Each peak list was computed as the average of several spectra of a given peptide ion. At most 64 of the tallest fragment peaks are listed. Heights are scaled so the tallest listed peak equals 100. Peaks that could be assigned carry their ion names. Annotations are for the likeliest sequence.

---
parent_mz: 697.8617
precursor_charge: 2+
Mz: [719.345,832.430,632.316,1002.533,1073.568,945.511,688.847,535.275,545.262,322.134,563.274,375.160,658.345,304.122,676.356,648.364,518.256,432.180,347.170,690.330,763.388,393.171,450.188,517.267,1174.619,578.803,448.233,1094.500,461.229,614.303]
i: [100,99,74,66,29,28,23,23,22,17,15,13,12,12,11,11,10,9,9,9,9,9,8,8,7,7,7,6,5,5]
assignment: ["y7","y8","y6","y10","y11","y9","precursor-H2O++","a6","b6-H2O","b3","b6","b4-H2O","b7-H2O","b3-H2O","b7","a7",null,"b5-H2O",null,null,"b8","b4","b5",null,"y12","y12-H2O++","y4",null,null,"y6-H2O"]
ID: YGTAGLLSPSTEAK (99%)
Mods: none
Elemental formula: C61H99N15O22
Calculated monoisotopic mass: 1393.7089 Da
Explained intensity: 93%

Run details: The specimen is from Zea mays. Fragmentation mode: CID.